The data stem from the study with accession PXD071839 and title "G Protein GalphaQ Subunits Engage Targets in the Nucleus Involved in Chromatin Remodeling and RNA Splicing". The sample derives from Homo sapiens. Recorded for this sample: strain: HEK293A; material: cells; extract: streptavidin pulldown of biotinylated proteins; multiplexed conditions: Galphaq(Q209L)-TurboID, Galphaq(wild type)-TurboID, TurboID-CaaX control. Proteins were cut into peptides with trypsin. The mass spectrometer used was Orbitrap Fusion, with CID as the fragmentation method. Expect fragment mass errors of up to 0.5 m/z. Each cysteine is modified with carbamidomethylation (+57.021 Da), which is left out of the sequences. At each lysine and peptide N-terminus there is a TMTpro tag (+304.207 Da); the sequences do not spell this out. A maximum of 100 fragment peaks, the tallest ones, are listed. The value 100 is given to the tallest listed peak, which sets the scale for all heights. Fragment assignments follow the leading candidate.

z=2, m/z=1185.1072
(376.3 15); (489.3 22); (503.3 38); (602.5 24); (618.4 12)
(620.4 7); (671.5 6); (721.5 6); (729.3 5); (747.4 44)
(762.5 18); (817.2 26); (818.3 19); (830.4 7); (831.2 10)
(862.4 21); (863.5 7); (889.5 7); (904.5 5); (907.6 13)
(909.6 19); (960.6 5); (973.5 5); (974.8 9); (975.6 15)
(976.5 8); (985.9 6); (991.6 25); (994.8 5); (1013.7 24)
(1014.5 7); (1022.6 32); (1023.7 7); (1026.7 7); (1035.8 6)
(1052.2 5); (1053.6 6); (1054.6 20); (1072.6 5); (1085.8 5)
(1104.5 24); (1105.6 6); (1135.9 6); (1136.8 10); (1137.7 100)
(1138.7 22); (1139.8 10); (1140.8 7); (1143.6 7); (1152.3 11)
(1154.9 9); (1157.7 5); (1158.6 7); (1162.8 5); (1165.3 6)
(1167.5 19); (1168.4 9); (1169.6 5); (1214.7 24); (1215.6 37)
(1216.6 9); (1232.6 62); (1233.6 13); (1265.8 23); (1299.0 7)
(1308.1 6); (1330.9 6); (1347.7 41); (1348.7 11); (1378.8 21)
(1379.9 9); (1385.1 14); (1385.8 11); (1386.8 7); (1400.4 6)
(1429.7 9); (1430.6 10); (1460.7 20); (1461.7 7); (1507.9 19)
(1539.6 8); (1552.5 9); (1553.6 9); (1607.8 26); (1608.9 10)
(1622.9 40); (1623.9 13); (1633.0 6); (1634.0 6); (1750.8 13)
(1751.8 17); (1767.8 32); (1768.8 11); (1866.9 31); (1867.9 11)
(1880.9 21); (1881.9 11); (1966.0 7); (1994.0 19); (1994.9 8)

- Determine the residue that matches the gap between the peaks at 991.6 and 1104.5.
  The gap is 112.9, which matches leucine or isoleucine (L/I), residue mass 113.1.

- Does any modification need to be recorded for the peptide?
  The answer is no.

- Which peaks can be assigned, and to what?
  y(4) at 503.3, y(5) at 618.4, y(6) at 747.4, y(7) at 862.4, y(8) at 991.6, y(9) at 1104.5, y(10) at 1232.6, y(11) at 1347.7, y(12) at 1460.7, y(13) at 1607.8, y(14) at 1767.8, y(15) at 1880.9, y(16) at 1994.0, b(1) at 376.3, b(2) at 489.3, b(3) at 602.5, b(4) at 762.5, b(5) at 909.6, b(6) at 1022.6, b(7) at 1137.7, b(8) at 1265.8, b(9) at 1378.8, b(10) at 1507.9, b(11) at 1622.9, b(12) at 1751.8, b(13) at 1866.9, b(14) at 1966.0, y(6)-H2O at 729.3, y(8)-H2O at 973.5, y(10)-H2O at 1214.7, y(10)-NH3 at 1215.6, y(14)-NH3 at 1750.8, a(6) at 994.8, y(7) 13C at 863.5, b(6) 13C at 1023.7, y(9) 13C at 1105.6, b(7) 13C at 1138.7, y(10)-NH3 13C at 1216.6, y(10) 13C at 1233.6, y(11) 13C at 1348.7, b(9) 13C at 1379.9, y(12) 13C at 1461.7, y(13) 13C at 1608.9, b(11) 13C at 1623.9, y(14) 13C at 1768.8, b(13) 13C at 1867.9, y(15) 13C at 1881.9, y(16) 13C at 1994.9

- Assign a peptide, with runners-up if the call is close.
  ALLCFLDQLEDEDVQTR (confident, 99%)